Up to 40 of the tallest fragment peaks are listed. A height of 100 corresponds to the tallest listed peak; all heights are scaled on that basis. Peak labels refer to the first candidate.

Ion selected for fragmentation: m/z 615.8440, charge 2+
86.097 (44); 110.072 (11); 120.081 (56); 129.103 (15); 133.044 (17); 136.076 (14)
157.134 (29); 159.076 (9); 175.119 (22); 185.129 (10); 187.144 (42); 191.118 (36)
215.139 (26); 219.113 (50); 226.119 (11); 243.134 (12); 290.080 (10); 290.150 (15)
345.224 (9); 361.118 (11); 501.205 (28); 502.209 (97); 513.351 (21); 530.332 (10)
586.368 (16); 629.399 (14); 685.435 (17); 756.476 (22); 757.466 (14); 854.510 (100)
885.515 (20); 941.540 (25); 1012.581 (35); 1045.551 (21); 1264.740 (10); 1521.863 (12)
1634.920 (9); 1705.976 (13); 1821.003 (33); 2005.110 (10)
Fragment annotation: 175.119 (y1 +R); 530.332 (y4 +LIE); 629.399 (y5 +V); 854.510 (y7 +PQ); 941.540 (y8 +S); 1012.581 (y9 +A); 219.113 (b2 +FA); 290.150 (b3 +A); 191.118 (a2); 159.076 (int AS); 215.139 (int IE-CO); 226.119 (int PQ); 243.134 (int IE); 86.097 (immonium L/I); 120.081 (immonium F)
Best hit: FAASPQVLIER, probability 99%
PTMs: none
Calculated mass: 1229.6768 Da
Mass error: -2.7 ppm
Explained intensity: 48%
Backbone bonds with an ion: 6 of 10
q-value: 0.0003
Precursor neutral mass: 1229.673 Da
Order not shown by the fragments: F1-A2, P5-Q6, L8-E10

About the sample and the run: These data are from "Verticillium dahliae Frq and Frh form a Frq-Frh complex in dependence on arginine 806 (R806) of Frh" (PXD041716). Species sampled: Verticillium dahliae JR2. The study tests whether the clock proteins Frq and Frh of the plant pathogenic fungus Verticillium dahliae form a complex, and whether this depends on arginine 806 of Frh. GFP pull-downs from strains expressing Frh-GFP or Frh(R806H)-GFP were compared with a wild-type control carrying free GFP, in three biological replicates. Peptides were generated by digestion with trypsin. Analysis was carried out on Q Exactive HF. Fragments with a clear isotope pattern were recalculated as singly charged ions.